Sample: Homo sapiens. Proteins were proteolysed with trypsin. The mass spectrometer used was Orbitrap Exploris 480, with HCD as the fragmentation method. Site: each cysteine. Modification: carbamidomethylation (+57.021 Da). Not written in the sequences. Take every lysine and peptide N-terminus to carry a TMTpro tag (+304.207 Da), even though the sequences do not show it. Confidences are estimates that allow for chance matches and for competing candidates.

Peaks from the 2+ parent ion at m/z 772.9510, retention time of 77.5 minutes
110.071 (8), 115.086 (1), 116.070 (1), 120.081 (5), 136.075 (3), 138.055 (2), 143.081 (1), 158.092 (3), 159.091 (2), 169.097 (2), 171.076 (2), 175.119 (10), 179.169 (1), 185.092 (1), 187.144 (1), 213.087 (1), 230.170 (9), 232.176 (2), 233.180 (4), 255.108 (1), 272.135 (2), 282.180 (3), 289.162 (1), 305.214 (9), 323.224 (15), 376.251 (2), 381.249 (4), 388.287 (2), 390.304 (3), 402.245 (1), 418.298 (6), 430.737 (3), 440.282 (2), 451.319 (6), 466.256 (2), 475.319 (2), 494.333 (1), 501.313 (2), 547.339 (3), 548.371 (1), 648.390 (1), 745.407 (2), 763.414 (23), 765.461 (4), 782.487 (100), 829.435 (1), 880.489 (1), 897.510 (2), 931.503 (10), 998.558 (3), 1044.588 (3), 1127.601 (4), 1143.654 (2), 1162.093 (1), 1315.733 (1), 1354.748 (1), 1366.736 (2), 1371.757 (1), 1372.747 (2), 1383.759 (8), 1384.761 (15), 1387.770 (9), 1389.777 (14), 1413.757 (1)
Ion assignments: 782.487 y7; 763.414 b4; 175.119 y1; 931.503 b6; 305.214 tag ion; 418.298 b1; 1127.601 y10; 381.249 PAIV internal; 765.461 y7-NH3; 390.304 a1; 282.180 PAI internal; 547.339 b2; 158.092 y1-NH3; 1044.588 b7; 998.558 y9; 1143.654 b8; 272.135 y2-NH3; 169.097 PA internal; 897.510 y8; 501.313 y4; 440.282 IVIN internal; 745.407 b4-H2O; 289.162 y2; 402.245 y3; 494.333 PAIVI internal; 648.390 b3; 880.489 y8-NH3; 213.087 DP internal; 185.092 DP-CO internal
Putative peptide: LETDPAIVINR (99%)
Chemical formula: C62[13C]7H118N16[15N]2O21
Theoretical neutral mass: 1543.8894 Da
Error: -1.3 ppm
Explained intensity: 61%
Cleavages seen: 9 of 10
Protein match: Phosphopantothenate--cysteine ligase (PPCS, Q9HAB8)
Residues: 232-242
Organism: Homo sapiens
Observed mass: 1543.887 Da
Order taken from the database: P5-A6